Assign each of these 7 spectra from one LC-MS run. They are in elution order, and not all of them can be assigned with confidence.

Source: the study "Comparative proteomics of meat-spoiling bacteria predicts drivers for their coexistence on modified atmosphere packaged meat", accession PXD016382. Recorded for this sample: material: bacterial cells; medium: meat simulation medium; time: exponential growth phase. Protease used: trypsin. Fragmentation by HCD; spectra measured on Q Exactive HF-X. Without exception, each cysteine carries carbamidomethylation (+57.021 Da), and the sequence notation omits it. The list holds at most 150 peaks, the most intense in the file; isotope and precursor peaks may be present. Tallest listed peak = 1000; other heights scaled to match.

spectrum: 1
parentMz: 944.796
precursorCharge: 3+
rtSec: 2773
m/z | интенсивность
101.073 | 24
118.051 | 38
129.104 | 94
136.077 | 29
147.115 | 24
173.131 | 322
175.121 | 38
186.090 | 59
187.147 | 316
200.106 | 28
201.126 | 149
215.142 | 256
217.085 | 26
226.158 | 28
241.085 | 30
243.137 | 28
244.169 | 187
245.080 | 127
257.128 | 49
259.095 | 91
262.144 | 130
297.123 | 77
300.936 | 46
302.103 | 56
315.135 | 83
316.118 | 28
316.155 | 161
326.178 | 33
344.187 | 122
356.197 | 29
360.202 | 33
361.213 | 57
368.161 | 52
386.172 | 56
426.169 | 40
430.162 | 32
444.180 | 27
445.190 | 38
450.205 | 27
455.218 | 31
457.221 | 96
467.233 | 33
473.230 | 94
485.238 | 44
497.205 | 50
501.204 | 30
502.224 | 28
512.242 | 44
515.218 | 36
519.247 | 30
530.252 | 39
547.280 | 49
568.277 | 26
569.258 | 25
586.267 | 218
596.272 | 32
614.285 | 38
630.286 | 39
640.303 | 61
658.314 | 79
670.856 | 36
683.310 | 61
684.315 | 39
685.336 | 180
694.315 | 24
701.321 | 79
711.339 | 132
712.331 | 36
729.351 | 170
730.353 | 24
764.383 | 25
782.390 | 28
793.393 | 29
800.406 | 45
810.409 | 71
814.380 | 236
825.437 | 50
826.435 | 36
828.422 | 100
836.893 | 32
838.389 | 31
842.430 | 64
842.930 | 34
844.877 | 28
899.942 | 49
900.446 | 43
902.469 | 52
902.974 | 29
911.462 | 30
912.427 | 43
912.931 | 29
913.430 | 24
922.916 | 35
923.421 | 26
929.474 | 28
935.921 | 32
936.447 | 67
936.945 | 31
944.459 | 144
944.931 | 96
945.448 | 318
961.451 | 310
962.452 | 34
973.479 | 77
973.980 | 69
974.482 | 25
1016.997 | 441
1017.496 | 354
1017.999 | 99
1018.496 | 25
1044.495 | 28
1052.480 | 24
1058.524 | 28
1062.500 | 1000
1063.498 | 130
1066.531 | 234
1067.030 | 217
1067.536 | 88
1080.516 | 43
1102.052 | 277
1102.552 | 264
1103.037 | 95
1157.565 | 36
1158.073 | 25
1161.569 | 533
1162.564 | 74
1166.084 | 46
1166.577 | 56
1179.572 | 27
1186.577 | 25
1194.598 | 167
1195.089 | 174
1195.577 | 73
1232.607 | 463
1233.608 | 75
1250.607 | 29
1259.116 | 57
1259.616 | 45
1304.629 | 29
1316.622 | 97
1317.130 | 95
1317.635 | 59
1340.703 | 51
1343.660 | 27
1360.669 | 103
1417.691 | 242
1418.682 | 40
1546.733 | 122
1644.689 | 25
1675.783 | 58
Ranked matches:
  SLDEGQAVSFDVEDGQRGPQAAN(deam)VVKD [0.85]
  other [0.15]
Modifications: deamidation on N23
Matched intensity: 38%
Stretches of unproven order: S1-L2, V12-D14, G15-V24, K26-D27
Interpreted peaks: y19++ 1016.997, y19++ iso1 1017.496, a2 173.131, y21++ 1102.052, y21++ iso1 1102.552, y20++ 1066.531, y20++ iso1 1067.030, y23++ iso1 1195.089, y23++ 1194.598, b3 316.155, b2 201.126, y2 262.144, y3-NH3 344.187, y8-NH3 828.422, y19++ iso2 1017.999, y25++ 1316.622, int. DGQR 457.221, y25++ iso1 1317.130, y20++ iso2 1067.536, int. EGQ 315.135, b7 701.321, y18++ 973.479, int. EGQ-H2O 297.123, y18++ iso1 973.980, y16++ 842.430, b7-H2O 683.310, y25++ iso2 1317.635, y24++ 1259.116, y3 361.213, int. DEG 302.103, int. EGQA 386.172, y22++ iso1 1166.577, y13 1340.703, int. GQA 257.128, y17++ 899.942, y22++ 1166.084, y24++ iso1 1259.616, y17++ iso1 900.446, b6 630.286, b7-H2O iso1 684.315, y13++ 670.856, y22-NH3++ 1157.565, y16++ iso1 842.930, int. DEGQ 430.162, y24-NH3++ 1250.607, int. GQAV 356.197, b5 502.224, y22-NH3++ iso1 1158.073, y19++ iso3 1018.496, y18++ iso2 974.482, immonium Q 101.073

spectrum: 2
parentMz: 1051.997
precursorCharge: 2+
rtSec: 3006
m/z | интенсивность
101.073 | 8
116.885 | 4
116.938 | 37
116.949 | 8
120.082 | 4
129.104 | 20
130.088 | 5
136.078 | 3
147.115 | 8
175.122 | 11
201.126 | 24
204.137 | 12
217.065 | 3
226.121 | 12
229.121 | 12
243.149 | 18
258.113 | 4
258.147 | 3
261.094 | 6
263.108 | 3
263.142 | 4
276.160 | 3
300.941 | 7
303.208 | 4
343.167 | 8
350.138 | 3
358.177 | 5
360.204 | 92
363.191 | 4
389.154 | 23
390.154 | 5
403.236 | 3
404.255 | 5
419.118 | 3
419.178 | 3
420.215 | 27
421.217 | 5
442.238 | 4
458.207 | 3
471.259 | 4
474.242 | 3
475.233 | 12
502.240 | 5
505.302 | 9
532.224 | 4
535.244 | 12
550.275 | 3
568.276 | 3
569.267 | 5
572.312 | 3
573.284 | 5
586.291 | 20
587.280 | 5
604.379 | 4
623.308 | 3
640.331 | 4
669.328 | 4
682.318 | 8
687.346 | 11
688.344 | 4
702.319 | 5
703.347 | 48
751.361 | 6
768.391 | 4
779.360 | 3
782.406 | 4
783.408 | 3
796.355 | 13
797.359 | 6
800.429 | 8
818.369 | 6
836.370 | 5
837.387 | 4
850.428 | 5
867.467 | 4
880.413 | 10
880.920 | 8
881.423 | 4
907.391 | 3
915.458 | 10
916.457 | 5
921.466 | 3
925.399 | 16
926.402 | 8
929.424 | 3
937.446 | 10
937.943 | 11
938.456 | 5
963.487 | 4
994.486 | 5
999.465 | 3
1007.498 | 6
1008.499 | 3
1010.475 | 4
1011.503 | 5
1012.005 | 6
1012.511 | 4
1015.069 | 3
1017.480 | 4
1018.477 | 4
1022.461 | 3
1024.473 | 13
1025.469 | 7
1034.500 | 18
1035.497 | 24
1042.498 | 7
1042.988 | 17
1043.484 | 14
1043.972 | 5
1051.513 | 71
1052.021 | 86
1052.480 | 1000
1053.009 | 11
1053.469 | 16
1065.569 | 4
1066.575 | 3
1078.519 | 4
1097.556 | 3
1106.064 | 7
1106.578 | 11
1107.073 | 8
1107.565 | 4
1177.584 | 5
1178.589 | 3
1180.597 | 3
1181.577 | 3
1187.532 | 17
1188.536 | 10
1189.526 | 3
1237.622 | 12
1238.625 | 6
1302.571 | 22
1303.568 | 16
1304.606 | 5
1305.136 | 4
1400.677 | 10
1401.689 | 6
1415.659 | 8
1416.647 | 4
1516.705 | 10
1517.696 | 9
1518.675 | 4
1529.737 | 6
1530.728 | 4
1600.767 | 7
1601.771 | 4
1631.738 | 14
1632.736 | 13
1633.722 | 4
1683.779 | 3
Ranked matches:
  DINKDTIDYVENFDGSEK at M+1 [0.99]
Modifications: none
Matched intensity: 21%
Stretches of unproven order: D1-I2
Interpreted peaks: y4 420.215, a2 201.126, y11 1302.571, y1-H2O 129.104, b5 586.291, precursor-NH3++ 1042.988, y10 1187.532, y11 iso1 1303.568, y8 925.399, precursor-NH3++ iso1 1043.484, y14 1631.738, y9 1024.473, y7 796.355, y14 iso1 1632.736, b2 229.121, y5 535.244, y16++ iso1 937.943, b6 687.346, y13 1516.705, y15++ 880.413, b8 915.458, y10 iso1 1188.536, y16++ 937.446, b3 343.167, y12 1415.659, b7 800.429, y8 iso1 926.402, y6 682.318, y15++ iso1 880.920, y1 147.115, precursor-H2O++ 1042.498, y9 iso1 1025.469, y7 iso1 797.359, y1-NH3 130.088, y4 iso1 421.217, int. NKD 358.177, b5-NH3 569.267, b8 iso1 916.457, b12-NH3++ 702.319, b10 1177.584, y3 363.191, immonium F 120.082, b4 471.259, b6-H2O 669.328, b7-H2O 782.406, b6 iso1 688.344, b9 1078.519, y15++ iso2 881.423, b5-H2O 568.276, b10 iso1 1178.589, immonium Y 136.078, y2-H2O 258.147, b7-H2O iso1 783.408, y2 276.160, y8-H2O 907.391

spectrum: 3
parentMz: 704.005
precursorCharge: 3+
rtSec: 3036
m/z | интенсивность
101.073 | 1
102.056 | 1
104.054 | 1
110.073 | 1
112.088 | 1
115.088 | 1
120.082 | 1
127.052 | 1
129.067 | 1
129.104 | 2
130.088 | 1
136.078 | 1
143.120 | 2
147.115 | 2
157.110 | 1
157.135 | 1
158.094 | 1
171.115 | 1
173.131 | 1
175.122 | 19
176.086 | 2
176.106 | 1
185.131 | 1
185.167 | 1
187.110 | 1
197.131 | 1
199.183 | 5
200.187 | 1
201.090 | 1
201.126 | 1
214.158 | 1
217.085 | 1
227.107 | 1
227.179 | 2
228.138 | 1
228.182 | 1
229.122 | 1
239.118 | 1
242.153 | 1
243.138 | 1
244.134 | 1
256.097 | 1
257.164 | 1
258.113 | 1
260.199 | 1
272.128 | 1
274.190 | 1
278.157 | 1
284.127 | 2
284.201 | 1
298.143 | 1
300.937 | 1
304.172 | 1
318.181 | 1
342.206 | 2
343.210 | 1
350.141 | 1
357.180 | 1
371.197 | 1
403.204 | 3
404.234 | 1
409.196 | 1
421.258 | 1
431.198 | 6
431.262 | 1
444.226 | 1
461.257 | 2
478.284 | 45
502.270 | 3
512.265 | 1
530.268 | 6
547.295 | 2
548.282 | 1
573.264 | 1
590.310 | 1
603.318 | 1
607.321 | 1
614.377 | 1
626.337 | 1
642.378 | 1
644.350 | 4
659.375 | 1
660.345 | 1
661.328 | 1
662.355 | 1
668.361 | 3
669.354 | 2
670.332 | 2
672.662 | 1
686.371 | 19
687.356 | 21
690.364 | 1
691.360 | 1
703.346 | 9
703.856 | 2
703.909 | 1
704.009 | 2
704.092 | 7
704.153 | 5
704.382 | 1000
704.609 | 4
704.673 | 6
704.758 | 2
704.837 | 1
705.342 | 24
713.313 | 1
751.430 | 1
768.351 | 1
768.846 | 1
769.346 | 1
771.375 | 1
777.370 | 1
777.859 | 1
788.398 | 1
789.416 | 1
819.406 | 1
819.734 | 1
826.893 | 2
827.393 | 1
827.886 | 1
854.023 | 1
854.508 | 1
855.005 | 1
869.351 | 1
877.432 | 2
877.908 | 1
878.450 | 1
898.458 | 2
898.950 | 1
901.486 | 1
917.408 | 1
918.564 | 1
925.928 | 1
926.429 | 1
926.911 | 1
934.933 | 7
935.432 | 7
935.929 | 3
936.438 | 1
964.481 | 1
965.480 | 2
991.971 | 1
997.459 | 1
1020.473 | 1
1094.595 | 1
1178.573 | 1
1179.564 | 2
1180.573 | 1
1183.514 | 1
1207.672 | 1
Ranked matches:
  AGIN(deam)TVQELADKSEEDMMK [0.75]
  AGINTVQ(deam)ELADKSEEDMMK [0.10]
  other [0.15]
Interpreted peaks, assuming the first: y16++ 934.933, y16++ iso1 935.432, y16++ iso2 935.929, y1 147.115, precursor+++ 704.009, y14++ 826.893, y1-H2O 129.104, b3 242.153, y14++ iso1 827.393, y3 409.196, y7 869.351, a2 101.073, b2 129.067, y1-NH3 130.088, y10 1183.514, y2 278.157, immonium E 102.056, y16-H2O++ iso1 926.429, a3 214.158, y13-H2O++ iso2 769.346, y13-H2O++ 768.351, y16++ iso3 936.438, y13-H2O++ iso1 768.846, b4 357.180, y16-H2O++ 925.928, immonium M 104.054

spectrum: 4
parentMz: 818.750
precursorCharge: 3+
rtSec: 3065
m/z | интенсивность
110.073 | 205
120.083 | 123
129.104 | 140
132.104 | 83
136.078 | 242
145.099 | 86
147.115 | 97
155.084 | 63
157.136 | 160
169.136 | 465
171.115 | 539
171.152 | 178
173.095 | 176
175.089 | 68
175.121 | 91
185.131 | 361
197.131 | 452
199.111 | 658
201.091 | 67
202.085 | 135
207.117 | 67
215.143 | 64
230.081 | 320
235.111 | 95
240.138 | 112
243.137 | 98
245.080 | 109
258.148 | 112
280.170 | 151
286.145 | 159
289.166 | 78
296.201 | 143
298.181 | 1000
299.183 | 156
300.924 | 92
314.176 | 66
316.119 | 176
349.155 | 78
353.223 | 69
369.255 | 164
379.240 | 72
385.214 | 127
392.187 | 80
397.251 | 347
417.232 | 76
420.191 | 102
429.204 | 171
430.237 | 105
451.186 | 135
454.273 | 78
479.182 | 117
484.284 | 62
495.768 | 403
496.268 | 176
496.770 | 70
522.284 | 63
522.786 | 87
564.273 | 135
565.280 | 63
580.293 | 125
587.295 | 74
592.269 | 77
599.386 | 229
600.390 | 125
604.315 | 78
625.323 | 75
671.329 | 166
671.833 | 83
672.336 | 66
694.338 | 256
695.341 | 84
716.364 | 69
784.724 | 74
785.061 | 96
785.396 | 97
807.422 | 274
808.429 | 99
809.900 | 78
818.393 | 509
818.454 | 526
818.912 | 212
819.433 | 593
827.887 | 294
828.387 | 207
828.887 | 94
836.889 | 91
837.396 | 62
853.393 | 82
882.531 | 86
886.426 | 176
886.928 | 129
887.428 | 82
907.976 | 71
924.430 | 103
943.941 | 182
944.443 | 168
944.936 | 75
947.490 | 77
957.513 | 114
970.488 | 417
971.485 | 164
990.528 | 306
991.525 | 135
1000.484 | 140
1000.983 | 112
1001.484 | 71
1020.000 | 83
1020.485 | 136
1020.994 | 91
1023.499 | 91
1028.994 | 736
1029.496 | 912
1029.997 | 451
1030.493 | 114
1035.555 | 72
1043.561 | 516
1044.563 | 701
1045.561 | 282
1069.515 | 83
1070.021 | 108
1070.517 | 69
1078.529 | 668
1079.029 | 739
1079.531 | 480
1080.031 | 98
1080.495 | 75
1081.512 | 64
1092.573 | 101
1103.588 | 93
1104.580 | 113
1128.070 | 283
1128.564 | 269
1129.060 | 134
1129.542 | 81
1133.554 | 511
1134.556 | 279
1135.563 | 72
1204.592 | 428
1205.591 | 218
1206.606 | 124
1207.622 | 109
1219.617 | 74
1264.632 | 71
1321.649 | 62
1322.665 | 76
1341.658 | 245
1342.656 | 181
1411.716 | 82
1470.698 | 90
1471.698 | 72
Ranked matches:
  TPVIGIDVWEHAYYLNYQNR at M+3 [0.90]
Modifications: none
Matched intensity: 26%
Stretches of unproven order: T1-P2, I4-W9, Y17-Q18
Interpreted peaks: b3 298.181, b2 199.111, a2 171.115, y8 1133.554, y9 1204.592, y7 970.488, y8 iso1 1134.556, y6 807.422, y5 694.338, y10 1341.658, immonium Y 136.078, y9 iso1 1205.591, immonium H 110.073, y10 iso1 1342.656, y10++ 671.329, y7 iso1 971.485, int. GID 286.145, b3 iso1 299.183, b3-H2O 280.170, int. GIDV 385.214, y4 580.293, y6 iso1 808.429, y1 175.121, y11 1470.698, y5 iso1 695.341, y10++ iso1 671.833, y2 289.166, y8 iso2 1135.563, y11 iso1 1471.698, y10++ iso2 672.336

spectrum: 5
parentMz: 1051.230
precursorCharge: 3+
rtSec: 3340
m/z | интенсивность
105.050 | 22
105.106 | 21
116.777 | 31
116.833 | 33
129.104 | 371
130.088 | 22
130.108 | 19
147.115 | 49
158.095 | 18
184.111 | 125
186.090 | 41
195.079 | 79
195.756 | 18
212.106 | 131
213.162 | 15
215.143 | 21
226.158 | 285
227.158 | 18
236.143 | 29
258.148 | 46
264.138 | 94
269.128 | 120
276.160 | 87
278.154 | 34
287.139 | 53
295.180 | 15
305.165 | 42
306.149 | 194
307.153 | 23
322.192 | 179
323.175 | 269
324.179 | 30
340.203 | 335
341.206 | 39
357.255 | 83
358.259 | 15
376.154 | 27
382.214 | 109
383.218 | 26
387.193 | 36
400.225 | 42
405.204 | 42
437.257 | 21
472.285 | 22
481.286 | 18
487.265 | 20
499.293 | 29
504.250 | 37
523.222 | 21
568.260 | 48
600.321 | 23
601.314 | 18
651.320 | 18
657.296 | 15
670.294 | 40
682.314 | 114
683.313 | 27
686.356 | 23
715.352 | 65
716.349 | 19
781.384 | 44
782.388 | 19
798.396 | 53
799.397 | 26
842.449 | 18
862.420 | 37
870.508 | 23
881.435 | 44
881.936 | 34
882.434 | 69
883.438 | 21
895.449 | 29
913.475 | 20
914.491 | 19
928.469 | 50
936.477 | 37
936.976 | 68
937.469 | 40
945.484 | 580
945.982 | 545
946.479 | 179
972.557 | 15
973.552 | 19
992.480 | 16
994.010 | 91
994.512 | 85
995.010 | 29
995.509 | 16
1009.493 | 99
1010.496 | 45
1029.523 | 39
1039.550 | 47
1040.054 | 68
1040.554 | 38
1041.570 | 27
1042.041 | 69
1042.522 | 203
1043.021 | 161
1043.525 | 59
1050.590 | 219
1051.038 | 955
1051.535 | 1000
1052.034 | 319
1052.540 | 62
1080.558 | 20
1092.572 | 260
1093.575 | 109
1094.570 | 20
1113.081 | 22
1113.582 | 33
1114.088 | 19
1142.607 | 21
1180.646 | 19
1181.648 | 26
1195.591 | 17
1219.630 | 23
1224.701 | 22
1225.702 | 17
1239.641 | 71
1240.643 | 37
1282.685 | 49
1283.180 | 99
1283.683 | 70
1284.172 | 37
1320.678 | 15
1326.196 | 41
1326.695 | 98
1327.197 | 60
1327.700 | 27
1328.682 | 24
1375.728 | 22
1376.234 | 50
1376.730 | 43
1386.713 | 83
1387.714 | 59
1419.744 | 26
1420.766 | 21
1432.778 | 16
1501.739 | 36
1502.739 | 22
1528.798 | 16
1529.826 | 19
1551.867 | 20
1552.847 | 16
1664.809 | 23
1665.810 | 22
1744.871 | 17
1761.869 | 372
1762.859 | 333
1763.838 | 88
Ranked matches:
  NATIVSPLEFPQAETPTEPEKPSTIDPLK at M+2 [0.90]
Modifications: none
Matched intensity: 16%
Stretches of unproven order: N1-A2, P7-E9, P11-E18, P19-K21, P22-I25, P27-L28
Interpreted peaks: y1-H2O 129.104, b3-H2O 269.128, b4-H2O 382.214, y23++ iso1 1283.180, y24++ iso1 1326.695, y3 357.255, y23++ iso2 1283.683, y19++ iso1 1040.054, y24++ iso2 1327.197, b3 287.139, y25++ iso1 1376.234, y23++ 1282.685, y1 147.115, y19++ 1039.550, y25++ iso2 1376.730, b4 400.225, y24++ 1326.196, b2 186.090, y19++ iso2 1040.554, y20++ iso1 1113.582, b5 499.293, y24++ iso3 1327.700, b4-H2O iso1 383.218, y8 870.508, y4 472.285, y20++ 1113.081, y25++ 1375.728, y11 1224.701, y1-NH3 130.088, y1-H2O iso1 130.108, y20++ iso2 1114.088, b5-H2O 481.286, a2 158.095, y11 iso1 1225.702, y3 iso1 358.259

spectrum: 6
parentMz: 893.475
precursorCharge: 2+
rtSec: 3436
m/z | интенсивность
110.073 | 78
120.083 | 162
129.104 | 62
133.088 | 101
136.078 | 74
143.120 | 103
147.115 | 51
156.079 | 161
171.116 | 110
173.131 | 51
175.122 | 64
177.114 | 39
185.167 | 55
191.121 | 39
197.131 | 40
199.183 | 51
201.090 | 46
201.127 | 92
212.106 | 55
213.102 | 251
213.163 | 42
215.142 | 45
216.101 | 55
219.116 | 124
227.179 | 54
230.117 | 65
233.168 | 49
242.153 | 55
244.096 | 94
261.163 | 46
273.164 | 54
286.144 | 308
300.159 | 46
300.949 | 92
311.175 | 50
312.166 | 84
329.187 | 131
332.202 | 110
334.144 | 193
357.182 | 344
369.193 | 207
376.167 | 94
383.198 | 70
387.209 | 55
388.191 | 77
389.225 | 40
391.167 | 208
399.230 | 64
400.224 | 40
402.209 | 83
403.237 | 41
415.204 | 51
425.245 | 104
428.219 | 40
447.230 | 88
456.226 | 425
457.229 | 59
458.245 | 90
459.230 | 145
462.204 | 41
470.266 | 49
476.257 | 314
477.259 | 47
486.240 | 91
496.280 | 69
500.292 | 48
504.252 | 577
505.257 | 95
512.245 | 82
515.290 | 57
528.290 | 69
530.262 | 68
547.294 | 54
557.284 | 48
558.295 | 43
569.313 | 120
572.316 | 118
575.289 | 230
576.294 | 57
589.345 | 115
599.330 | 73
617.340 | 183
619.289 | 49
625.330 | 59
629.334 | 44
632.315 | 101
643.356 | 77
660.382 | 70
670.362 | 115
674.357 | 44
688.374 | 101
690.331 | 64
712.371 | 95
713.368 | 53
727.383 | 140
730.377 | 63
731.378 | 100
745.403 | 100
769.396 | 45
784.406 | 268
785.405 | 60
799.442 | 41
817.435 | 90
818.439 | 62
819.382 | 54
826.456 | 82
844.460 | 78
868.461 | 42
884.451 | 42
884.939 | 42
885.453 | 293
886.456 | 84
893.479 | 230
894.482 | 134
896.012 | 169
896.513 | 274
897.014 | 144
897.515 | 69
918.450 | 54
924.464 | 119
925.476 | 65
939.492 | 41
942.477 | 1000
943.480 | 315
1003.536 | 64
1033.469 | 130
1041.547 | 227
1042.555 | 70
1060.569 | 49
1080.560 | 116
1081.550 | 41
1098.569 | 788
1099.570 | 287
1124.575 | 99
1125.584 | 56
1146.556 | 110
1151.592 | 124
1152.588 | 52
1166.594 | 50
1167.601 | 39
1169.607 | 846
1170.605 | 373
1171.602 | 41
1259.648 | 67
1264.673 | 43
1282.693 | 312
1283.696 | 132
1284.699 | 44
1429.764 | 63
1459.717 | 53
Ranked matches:
  GLDAFIAGVGTGGTISGVGH [0.99]
Modifications: none
Matched intensity: 64%
Stretches of unproven order: G1-L2, G17-V18
Interpreted peaks: y11 942.477, y14 1169.607, y13 1098.569, b5 504.252, y5 456.226, y14 iso1 1170.605, b4 357.182, y11 iso1 943.480, a5 476.257, y15 1282.693, b3 286.144, y10 885.453, y13 iso1 1099.570, y9 784.406, y2 213.102, y12 1041.547, y4 369.193, int. DAF 334.144, b6 617.340, immonium F 120.083, y1 156.079, y8 727.383, y15 iso1 1283.696, a4 329.187, y14-H2O 1151.592, int. AF 219.116, y6 569.313, y11-H2O 924.464, y13-H2O 1080.560, a6 589.345, y7 670.362, b2 171.116, int. AFI 332.202, a2 143.120, b7 688.374, b8 745.403, b5 iso1 505.257, int. IS 201.127, b5-H2O 486.240, int. LDAF 447.230, y10 iso1 886.456, b9-H2O 826.456, immonium H 110.073, b9 844.460, b6-H2O 599.330, a7 660.382, y12 iso1 1042.555, y16 1429.764, y9 iso1 785.405, y5 iso1 457.229, int. IAG 242.153, int. GTG 216.101, y14-H2O iso1 1152.588, int. IS-CO 173.131, int. FI-CO 233.168, a5 iso1 477.259, int. FI 261.163, int. LDA 300.159, int. TI 215.142, y15 iso2 1284.699, y15-H2O 1264.673, y14 iso2 1171.602, int. AFIA 403.237, int. TI-H2O 197.131, int. FIAG 389.225, int. AF-CO 191.121

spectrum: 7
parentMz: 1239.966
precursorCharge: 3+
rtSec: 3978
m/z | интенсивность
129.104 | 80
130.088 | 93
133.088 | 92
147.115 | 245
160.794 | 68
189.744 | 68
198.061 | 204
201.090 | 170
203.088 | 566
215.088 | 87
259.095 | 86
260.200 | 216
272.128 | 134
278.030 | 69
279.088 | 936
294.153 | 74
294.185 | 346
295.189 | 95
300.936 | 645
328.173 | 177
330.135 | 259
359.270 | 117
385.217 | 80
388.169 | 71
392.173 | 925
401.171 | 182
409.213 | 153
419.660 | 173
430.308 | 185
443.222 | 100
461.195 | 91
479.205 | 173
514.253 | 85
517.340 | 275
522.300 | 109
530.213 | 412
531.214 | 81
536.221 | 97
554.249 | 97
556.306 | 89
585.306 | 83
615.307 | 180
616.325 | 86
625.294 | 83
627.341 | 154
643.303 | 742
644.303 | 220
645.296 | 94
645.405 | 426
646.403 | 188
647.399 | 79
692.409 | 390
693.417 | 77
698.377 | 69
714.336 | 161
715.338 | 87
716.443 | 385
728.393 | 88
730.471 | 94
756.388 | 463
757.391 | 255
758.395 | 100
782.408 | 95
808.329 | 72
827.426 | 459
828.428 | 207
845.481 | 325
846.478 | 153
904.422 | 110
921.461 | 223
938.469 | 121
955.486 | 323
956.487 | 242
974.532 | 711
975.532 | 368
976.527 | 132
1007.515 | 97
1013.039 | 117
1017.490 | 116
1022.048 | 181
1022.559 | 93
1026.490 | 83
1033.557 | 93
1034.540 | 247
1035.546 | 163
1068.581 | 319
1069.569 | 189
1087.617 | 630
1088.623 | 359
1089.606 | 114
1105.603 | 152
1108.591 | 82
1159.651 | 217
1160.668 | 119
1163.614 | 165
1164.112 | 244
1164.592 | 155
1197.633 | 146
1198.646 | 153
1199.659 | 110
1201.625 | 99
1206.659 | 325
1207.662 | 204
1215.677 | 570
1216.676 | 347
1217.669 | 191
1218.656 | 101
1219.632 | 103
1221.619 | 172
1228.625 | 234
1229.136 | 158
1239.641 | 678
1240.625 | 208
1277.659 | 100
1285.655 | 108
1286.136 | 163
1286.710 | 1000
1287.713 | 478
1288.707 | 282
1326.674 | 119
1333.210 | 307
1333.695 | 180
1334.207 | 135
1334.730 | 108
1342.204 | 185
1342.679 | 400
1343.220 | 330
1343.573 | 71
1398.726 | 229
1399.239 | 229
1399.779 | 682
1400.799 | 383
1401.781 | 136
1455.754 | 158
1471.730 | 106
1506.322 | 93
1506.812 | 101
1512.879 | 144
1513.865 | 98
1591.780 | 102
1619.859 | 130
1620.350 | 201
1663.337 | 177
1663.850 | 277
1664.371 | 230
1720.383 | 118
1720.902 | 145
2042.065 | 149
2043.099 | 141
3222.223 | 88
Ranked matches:
  MM(ox)LSGGNTLILDEPTN(deam)HLDLESITALNDGLLDFK [0.35]
  M(ox)MLSGGNTLILDEPTNHLDLESITALNDGLLDFK at M+1 [0.25]
  M(ox)MLSGGN(deam)TLILDEPTNHLDLESITALNDGLLDFK [0.15]
  M(ox)MLSGGNTLILDEPTN(deam)HLDLESITALNDGLLDFK [0.10]
  other [0.15]
Interpreted peaks, assuming the first: b2 279.088, b3 392.173, y24++ 1342.679, y6 692.409, y2 294.185, y11 1206.659, y9 1034.540, y1 147.115, y22++ 1228.625, y8 921.461, y11 iso1 1207.662, y24-H2O++ 1333.695, b3-CH4SO 328.173, b4 479.205, y9 iso1 1035.546, y23++ 1286.136, y22++ iso1 1229.136, y26++ 1455.754, y3 409.213, y10 1105.603, y24-H2O++ iso1 1334.207, y32++ 1720.383, b10-NH3 1017.490, y4 522.300, y22-H2O++ 1219.632, y29++ 1591.780, y27++ iso1 1506.812, b5 536.221, y18++ 1007.515, y2 iso1 295.189, y27++ 1506.322, y1-NH3 130.088, b4-H2O 461.195, b2-CH4SO 215.088, b19-H2O++ 1026.490, y1-H2O 129.104, y6 iso1 693.417, b8 808.329